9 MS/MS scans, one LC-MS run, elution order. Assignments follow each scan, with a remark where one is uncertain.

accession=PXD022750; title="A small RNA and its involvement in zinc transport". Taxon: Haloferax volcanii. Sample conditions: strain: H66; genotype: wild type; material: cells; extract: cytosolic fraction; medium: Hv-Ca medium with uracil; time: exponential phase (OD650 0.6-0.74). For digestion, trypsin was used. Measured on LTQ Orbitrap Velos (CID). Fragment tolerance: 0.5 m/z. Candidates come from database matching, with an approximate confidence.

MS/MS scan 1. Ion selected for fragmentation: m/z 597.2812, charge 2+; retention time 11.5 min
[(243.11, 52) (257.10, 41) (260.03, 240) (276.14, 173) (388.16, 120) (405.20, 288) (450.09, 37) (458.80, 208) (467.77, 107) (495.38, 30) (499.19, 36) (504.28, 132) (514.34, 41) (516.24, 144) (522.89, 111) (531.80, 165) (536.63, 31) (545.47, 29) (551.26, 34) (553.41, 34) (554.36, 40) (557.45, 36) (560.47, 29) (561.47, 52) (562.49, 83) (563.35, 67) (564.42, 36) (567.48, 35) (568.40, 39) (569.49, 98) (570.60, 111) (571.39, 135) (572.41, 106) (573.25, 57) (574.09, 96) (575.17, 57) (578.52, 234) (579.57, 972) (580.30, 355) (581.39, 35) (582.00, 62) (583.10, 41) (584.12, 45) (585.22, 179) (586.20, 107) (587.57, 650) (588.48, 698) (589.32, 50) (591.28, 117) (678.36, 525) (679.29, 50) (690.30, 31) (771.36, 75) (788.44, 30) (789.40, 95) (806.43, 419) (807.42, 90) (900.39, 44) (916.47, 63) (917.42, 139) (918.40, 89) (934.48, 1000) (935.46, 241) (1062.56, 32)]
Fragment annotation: 276.14: y2, 405.20: y3, 504.28: y4, 591.28: y5, 678.36: y6, 806.43: y7, 934.48: y8, 467.77: y8 2+, 1062.56: y9, 531.80: y9 2+, 260.03: b2, 388.16: b3, 516.24: b4, 690.30: b6, 789.40: b7, 918.40: b8, 788.44: y7-H2O, 916.47: y8-H2O, 917.42: y8-NH3, 458.80: y8-H2O 2+, 522.89: y9-H2O 2+, 243.11: b2-NH3, 499.19: b4-NH3, 585.22: b5-H2O, 771.36: b7-H2O, 900.39: b8-H2O, 588.48: precursor-H2O 2+, 679.29: y6 isotope, 807.42: y7 isotope, 935.46: y8 isotope
Candidate: MQQQSSVETR (99%)
Calculated mass: 1192.5506 Da | Backbone bonds with an ion: 8 of 9 | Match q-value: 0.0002 | Order not shown by the fragments: T9-R10

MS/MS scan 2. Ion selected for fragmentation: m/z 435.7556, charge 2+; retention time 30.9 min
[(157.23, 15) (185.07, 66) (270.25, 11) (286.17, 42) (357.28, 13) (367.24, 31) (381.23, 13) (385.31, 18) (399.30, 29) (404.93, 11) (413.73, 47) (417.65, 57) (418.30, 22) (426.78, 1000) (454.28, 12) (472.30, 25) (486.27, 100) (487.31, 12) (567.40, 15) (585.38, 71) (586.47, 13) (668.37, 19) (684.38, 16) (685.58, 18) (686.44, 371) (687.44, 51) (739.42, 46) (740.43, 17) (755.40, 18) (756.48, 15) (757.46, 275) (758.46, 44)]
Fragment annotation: 686.44: y6, 185.07: b2, 486.27: b5, 367.24: y3-H2O, 426.78: precursor-H2O 2+, 487.31: b5 isotope, 687.44: y6 isotope
Candidate: ALVSDPLR (40%) / AVLSDPLR (15%) / AVLDSPLR (10%) / other (35%)
These differ by one swap of neighbours.

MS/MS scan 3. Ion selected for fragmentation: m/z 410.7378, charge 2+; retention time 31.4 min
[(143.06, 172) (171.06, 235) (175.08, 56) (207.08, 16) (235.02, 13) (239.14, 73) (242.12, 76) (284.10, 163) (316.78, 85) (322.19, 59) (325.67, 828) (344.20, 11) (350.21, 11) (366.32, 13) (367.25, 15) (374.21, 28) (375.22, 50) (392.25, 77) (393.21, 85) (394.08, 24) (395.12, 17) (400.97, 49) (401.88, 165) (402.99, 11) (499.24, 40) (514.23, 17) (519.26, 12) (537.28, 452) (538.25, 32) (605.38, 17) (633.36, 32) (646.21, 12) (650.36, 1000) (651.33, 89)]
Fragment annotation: 175.08: y1, 322.19: y2, 537.28: y4, 650.36: y5, 325.67: y5 2+, 375.22: y6 2+, 171.06: b2, 284.10: b3, 499.24: b5, 392.25: y3-NH3, 633.36: y5-NH3, 316.78: y5-H2O 2+, 143.06: a2, 401.88: precursor-H2O 2+, 538.25: y4 isotope, 651.33: y5 isotope
Candidate: AVLQSFR (99%)
Calculated mass: 819.4603 Da | Backbone bonds with an ion: 5 of 6 | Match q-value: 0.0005 | Order not shown by the fragments: Q4-S5

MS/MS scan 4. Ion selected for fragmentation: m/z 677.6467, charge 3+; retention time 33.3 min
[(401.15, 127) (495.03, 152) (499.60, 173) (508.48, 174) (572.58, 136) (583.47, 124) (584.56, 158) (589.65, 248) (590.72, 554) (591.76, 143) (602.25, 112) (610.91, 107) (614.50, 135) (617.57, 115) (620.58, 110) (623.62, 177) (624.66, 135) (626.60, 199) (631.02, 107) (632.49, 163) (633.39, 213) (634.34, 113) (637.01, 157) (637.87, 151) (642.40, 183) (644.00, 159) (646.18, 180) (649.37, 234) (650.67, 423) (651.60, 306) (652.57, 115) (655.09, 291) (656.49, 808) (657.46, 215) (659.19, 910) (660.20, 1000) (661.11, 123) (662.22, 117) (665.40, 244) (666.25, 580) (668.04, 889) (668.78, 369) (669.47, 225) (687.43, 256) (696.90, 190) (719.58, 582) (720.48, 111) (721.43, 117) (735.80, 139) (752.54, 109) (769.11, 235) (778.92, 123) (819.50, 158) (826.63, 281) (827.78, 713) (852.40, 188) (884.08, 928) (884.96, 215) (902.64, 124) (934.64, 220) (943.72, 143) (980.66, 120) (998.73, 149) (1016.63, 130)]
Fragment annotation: 687.43: y5, 508.48: y8 2+, 650.67: y11 2+, 719.58: y12 2+, 769.11: y13 2+, 826.63: y14 2+, 884.08: y15 2+, 495.03: b4
Candidate: YTDDVHGLDQSIHQM[Oxidation]QK (99%)
Calculated mass: 2029.9164 Da | Backbone bonds with an ion: 7 of 16 | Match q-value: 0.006 | Order not shown by the fragments: Y1-T2, G7-D9, Q10-I12, H13-K17

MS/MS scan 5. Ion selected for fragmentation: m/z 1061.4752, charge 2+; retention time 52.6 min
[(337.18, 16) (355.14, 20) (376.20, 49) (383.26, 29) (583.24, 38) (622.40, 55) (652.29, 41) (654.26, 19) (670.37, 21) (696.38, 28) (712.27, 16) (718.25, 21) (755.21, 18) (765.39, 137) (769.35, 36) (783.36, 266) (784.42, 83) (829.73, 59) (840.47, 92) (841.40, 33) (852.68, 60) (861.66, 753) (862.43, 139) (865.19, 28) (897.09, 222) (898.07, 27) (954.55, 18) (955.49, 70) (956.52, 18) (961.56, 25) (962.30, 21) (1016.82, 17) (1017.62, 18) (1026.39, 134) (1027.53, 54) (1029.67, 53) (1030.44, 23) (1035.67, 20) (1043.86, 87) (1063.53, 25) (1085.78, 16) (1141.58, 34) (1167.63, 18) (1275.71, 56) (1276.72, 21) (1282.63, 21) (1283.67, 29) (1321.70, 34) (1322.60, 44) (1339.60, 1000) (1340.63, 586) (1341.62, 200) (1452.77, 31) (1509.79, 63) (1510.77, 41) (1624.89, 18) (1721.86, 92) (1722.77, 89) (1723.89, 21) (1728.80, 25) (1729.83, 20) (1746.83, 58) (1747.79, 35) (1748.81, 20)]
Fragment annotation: 376.20: y4, 622.40: y6, 769.35: y7, 840.47: y8, 955.49: y9, 1026.39: y10, 1141.58: y11, 1339.60: y13, 1452.77: y14, 1509.79: y15, 1721.86: y17, 861.66: y17 2+, 897.09: y18 2+, 961.56: y19 2+, 670.37: b7, 783.36: b8, 1167.63: b12, 1282.63: b13, 1746.83: b17, 1321.70: y13-H2O, 1322.60: y13-NH3, 383.26: b4-H2O, 652.29: b7-H2O, 765.39: b8-H2O, 1728.80: b17-H2O, 784.42: b8 isotope, 841.40: y8 isotope, 956.52: y9 isotope, 1027.53: y10 isotope, 1340.63: y13 isotope, 1510.77: y15 isotope, 1722.77: y17 isotope, 1747.79: b17 isotope
Candidate: EAEAPDGLPTDADAM[Oxidation]FVGGSR (99%)
Calculated mass: 2120.9321 Da | Backbone bonds with an ion: 13 of 20 | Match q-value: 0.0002 | Order not shown by the fragments: E1-A2, P5-D6, P9-T10, F16-V17, G18-R21

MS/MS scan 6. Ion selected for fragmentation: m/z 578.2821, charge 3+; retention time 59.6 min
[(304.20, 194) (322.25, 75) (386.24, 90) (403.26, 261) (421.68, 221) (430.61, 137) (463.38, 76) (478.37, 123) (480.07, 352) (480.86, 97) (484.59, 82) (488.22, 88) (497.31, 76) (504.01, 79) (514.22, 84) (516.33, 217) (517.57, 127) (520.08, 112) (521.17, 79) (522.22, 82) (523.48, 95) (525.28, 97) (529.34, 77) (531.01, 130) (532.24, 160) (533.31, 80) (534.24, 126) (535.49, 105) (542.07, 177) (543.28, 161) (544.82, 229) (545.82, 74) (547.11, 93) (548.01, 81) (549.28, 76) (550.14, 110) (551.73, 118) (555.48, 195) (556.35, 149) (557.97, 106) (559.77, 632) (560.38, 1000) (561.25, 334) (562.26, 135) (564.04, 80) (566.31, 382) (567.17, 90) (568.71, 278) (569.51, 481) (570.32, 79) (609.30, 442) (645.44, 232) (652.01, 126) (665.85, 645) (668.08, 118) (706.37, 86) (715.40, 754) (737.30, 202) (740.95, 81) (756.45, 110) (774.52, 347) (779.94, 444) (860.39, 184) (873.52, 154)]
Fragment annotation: 304.20: y2, 403.26: y3, 516.33: y4, 645.44: y5, 774.52: y6, 873.52: y7, 523.48: y9 2+, 488.22: b4, 860.39: b8, 480.07: b9 2+, 544.82: b10 2+, 609.30: b11 2+, 665.85: b12 2+, 715.40: b13 2+, 779.94: b14 2+, 756.45: y6-H2O, 386.24: y3-NH3 or b7-H2O 2+
Candidate: RTDDAETAVEEIVER (99%)
Calculated mass: 1731.8275 Da | Backbone bonds with an ion: 9 of 14 | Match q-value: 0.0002 | Order not shown by the fragments: R1-D4, A5-E6, T7-A8

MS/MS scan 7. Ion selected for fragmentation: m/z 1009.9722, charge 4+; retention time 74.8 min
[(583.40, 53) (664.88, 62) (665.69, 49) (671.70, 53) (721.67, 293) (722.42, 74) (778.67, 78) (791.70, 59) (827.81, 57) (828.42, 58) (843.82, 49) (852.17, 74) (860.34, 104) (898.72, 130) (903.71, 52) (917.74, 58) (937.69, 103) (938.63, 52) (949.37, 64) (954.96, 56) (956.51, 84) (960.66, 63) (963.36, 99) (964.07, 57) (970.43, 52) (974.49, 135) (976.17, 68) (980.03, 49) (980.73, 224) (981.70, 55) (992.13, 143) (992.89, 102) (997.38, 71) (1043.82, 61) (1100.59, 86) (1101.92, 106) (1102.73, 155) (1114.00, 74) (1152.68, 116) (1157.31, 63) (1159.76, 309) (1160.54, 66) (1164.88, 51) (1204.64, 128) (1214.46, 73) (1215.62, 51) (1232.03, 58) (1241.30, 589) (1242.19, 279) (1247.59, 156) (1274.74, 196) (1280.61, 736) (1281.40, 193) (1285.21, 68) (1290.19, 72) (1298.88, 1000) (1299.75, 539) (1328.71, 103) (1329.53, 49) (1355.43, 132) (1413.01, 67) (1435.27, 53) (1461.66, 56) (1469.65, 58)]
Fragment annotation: 898.72: y17 2+, 963.36: y18 2+, 1101.92: y20 2+, 1159.76: y21 2+, 1241.30: y22 2+, 1298.88: y23 2+, 1355.43: y24 2+, 1204.64: y32 3+, 1247.59: y33 3+, 1280.61: y34 3+, 583.40: b5, 1100.59: b9, 721.67: b13 2+, 860.34: y23-H2O 3+ or b15 2+, 937.69: b8 or y9, 1328.71: b12 or b23 2+
Candidate: VVVERPEQYGGNLDYDDYETLEADLESGELHPADAK (90%)
Calculated mass: 4035.8498 Da | Backbone bonds with an ion: 12 of 35 | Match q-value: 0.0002 | Order not shown by the fragments: P6-Y9, G10-N12, D17-Y18, T20-K36

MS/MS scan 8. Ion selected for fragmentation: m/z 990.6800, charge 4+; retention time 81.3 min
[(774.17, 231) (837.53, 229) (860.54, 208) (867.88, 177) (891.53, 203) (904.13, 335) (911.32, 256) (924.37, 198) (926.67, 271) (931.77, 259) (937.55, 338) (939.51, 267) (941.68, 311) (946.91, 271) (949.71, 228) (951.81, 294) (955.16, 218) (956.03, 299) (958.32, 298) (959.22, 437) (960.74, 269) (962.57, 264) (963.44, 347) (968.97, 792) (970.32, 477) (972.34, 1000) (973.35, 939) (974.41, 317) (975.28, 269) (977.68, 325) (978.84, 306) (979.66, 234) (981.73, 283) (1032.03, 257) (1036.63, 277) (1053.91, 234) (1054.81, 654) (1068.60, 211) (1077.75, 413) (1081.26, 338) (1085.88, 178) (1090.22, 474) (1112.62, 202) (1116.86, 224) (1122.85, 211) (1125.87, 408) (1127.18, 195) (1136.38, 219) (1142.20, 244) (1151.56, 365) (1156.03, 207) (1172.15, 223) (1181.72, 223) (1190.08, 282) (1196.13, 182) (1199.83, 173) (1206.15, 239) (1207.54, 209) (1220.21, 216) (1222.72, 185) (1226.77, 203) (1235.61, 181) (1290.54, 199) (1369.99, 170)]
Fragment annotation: 904.13: y14 2+, 1054.81: y17 2+, 1090.22: y18 2+, 1125.87: y19 2+, 1190.08: y20 2+, 891.53: b15 2+, 977.68: b17 2+, 1077.75: b19 2+, 1207.54: b21 2+
Candidate: VWYDAHSDEYDSLEAATEAFLEDAVDWEEFNHR (90%)
Calculated mass: 3958.6871 Da | Backbone bonds with an ion: 7 of 32 | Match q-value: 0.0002 | Order not shown by the fragments: V1-L13, E18-A19, F20-L21, E22-R33

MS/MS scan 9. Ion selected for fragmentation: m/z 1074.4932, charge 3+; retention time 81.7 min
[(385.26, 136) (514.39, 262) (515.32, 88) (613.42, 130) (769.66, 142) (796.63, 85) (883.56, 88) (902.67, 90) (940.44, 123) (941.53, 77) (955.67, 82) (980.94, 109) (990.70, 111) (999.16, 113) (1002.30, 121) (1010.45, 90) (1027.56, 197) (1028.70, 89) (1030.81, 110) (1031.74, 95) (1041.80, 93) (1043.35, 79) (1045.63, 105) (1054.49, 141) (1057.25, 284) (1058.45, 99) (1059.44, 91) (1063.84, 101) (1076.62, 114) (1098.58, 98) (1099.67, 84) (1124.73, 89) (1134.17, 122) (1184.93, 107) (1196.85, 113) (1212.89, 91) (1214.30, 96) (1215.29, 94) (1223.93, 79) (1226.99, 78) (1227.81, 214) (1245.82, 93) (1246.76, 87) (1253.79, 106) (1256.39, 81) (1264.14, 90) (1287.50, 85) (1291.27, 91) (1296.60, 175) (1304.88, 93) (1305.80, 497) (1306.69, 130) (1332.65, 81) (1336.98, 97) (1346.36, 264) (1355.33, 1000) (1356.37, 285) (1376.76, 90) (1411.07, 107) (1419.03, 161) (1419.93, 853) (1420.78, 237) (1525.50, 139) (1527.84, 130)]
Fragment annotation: 514.39: y4, 613.42: y5, 769.66: y7, 1027.56: y9, 1076.62: y19 2+, 1134.17: y20 2+, 796.63: b16 2+, 902.67: b18 2+, 1226.99: b23 2+, 385.26: y3 or y7 2+, 515.32: y4 isotope, 1028.70: y9 isotope
Candidate: HDGGEFAAGLDAYTGEVIDM[Oxidation]EEEGVVEPLR (90%)
Calculated mass: 3220.4507 Da | Backbone bonds with an ion: 8 of 29 | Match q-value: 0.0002 | Order not shown by the fragments: H1-L10, A12-E16, V17-I18, D19-E21, G24-V25, E27-R30